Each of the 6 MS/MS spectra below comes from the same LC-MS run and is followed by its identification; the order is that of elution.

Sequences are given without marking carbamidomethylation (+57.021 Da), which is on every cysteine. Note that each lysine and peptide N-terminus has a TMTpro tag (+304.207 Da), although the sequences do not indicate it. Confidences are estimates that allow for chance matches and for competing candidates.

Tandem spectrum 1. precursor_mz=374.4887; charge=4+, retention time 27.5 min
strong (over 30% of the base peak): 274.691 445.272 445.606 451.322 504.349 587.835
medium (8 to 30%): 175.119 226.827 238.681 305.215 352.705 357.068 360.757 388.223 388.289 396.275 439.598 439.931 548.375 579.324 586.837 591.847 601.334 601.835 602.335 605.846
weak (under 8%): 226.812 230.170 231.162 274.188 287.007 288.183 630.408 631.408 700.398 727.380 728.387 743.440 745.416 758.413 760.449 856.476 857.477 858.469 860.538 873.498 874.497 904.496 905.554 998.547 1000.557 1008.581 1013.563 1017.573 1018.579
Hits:
1. RNEAIKR: high, 90%
Mods: only the fixed ones | Mass error: -2.0 ppm | Order not fixed by the main ion series: I5-K6
Assigned peaks:
y1 175.119
b1++ 231.162
b2++ 288.183
cleaved tag 305.215
b3++ 352.705
y3++ 360.757
b4++ 388.223
y4++ 396.275
b4-NH3 758.413

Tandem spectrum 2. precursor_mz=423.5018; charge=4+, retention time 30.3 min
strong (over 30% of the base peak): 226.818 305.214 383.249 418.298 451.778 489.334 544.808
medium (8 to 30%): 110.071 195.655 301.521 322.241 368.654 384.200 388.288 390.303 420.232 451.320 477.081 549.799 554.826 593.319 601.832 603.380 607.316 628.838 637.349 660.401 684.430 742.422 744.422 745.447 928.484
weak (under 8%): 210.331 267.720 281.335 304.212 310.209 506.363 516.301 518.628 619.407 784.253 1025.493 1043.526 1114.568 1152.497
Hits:
1. IANGEHTGRK: very high, 99%
Mods: only the fixed ones | Mass error: +0.6 ppm | Order not fixed by the main ion series: T7-G8
Assigned peaks:
Imm-H 110.071
y5+++ 301.521
y2++ 304.212
cleaved tag 305.214
y4++ 383.249
a1 390.303
b1 418.298
y1 451.320
y5++ 451.778
b2 489.334
y6++ 516.301
y7++ 544.808
y8-NH3++ 593.319
y8++ 601.832
b3 603.380
y9-NH3++ 628.838
y9++ 637.349
b4 660.401

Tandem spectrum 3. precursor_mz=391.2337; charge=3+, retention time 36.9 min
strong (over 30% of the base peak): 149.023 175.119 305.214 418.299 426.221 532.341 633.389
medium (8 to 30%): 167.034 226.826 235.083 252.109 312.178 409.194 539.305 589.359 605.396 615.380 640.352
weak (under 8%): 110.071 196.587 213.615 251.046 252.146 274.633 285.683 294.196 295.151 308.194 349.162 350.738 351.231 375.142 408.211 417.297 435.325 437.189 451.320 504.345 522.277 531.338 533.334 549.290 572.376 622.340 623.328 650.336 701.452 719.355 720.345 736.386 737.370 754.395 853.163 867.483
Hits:
1. LNTINHR: very high, 99%
Mods: only the fixed ones | Mass error: -0.1 ppm | Order not fixed by the main ion series: none
Assigned peaks:
Imm-H 110.071
y1 175.119
y3++ 213.615
int NH 252.109
y2-NH3 295.151
cleaved tag 305.214
y2 312.178
y3-H2O 408.211
y3-NH3 409.194
b1 418.299
y3 426.221
a2 504.345
y4-NH3 522.277
b2 532.341
y4 539.305
a3 605.396
b3-H2O 615.380
y5-H2O 622.340
y5-NH3 623.328
b3 633.389
y5 640.352
y6-H2O 736.386
y6-NH3 737.370
y6 754.395

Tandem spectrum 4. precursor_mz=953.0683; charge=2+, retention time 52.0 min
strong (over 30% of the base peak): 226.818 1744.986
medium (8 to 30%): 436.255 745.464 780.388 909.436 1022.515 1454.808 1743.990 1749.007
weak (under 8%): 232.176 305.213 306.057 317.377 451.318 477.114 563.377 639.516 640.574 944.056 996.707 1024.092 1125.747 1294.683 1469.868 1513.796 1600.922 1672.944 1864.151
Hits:
1. MTQDELKK: very high, 99%
Mods: only the fixed ones | Mass error: -0.1 ppm | Order not fixed by the main ion series: T2-D4
Assigned peaks:
cleaved tag 305.213
b1 436.255
y1 451.318
y4++ 563.377
b4 780.388
b5 909.436
precursor-H2O++ 944.056
y3 996.707
b6 1022.515
y4 1125.747
b7 1454.808
y7 1469.868

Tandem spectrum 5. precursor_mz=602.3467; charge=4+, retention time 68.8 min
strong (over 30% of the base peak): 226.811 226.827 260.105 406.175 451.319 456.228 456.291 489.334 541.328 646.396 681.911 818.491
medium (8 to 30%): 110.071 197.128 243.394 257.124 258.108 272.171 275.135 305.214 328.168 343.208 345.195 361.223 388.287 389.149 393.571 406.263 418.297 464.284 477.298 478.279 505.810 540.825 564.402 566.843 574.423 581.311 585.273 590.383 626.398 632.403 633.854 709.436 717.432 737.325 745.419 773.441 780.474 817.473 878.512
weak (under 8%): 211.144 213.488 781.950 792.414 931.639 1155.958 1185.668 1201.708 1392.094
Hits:
1. SADKAPLAAEAM(+15.99)GIIAPR: very high, 99%
Mods: oxidation on M12 | Mass error: -0.9 ppm | Order not fixed by the main ion series: S1-K4, P6-L7, G13-I14, P17-R18
Assigned peaks:
y2 272.171
cleaved tag 305.214
y3 343.208
y4 456.291
b4++ 505.810
b5++ 541.328
y6 626.398
b7++ 646.396
b8++ 681.911
y7-CH4SO 709.436
b9++ 717.432
y8-CH4SO 780.474
b10++ 781.950
b11++ 817.473

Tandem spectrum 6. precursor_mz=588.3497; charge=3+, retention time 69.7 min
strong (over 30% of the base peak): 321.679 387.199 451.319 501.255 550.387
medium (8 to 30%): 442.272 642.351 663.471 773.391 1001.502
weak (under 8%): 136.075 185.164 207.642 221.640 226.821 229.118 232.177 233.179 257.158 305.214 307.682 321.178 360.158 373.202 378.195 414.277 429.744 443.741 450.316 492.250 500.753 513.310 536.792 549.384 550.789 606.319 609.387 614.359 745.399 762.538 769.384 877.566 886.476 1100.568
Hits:
1. HAEMLDVIVK: very high, 99%
Mods: only the fixed ones | Mass error: -2.0 ppm | Order not fixed by the main ion series: none
Assigned peaks:
b1++ 221.640
int LD 229.118
b2++ 257.158
cleaved tag 305.214
b3++ 321.679
int MLD 360.158
b4-H2O++ 378.195
b4++ 387.199
a1 414.277
b1 442.272
b5++ 443.741
y1 451.319
b6-H2O++ 492.250
b6++ 501.255
b2 513.310
y2 550.387
b7++ 550.789
a3 614.359
b3 642.351
y3 663.471
a4 745.399
y4 762.538
b4 773.391
y5 877.566
b5 886.476
b6 1001.502
b7 1100.568

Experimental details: Proteins were subjected to digestion with trypsin. Tandem mass spectra were obtained on Orbitrap Fusion Lumos.